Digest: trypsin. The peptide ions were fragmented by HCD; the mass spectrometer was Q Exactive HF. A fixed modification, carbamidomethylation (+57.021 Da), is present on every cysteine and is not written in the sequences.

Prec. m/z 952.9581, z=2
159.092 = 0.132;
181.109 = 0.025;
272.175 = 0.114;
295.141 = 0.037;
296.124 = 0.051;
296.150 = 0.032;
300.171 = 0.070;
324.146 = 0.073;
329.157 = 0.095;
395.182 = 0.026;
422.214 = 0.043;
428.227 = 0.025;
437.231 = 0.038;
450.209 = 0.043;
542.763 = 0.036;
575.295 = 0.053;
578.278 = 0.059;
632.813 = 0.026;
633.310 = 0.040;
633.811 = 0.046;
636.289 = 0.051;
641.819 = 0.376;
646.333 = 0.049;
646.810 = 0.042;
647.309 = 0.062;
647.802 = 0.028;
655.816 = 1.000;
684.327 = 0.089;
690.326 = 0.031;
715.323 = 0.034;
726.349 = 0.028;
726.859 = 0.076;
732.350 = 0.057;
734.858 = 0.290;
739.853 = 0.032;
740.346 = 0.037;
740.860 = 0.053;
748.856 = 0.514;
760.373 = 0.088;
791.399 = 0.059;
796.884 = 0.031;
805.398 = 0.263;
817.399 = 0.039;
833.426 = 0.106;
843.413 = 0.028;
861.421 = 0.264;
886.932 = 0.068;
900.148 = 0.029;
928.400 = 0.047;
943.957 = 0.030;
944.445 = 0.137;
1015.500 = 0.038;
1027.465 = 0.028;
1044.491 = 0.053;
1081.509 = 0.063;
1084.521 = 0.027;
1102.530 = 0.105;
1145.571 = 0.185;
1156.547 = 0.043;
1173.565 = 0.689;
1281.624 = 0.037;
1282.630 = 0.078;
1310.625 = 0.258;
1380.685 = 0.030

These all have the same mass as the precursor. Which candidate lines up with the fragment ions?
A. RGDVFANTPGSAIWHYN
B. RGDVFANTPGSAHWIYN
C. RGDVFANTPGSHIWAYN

RGDVFANTPGSAHWIYN, option B. Matched b and y ions per candidate: 14 for A, 17 for B and 12 for C.

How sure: 99%
Annotation: y2+ = 296.12, y5+ = 732.35, y9+ = 1044.49, b3+ = 329.16, b4+ = 428.23, b5+ = 575.30, b6+ = 646.33, b7+ = 760.37, b8+ = 861.42, b10+ = 1015.50, b11+ = 1102.53, b12+ = 1173.57, b13+ = 1310.63, b13++ = 655.82, b14++ = 748.86, b15++ = 805.40, b16++ = 886.93, y5-NH3+ = 715.32, y9-NH3+ = 1027.47, b8-H2O+ = 843.41, b8-H2O++ = 422.21, b11-H2O+ = 1084.52, b11-H2O++ = 542.76, b12-NH3+ = 1156.55, b12-H2O++ = 578.28, b13-H2O++ = 646.81, b13-NH3++ = 647.31, b14-H2O++ = 739.85, b14-NH3++ = 740.35, b15-NH3++ = 796.88, a8+ = 833.43, a12+ = 1145.57, a13+ = 1282.63, precursor-H2O++ = 943.96, precursor-NH3++ = 944.45, int WI-CO = 272.18, int HW-CO = 296.15, int WI = 300.17, int HW = 324.15, int AHW = 395.18, int HWI = 437.23, int PGSAH = 450.21, int PGSAHW = 636.29, Imm-W = 159.09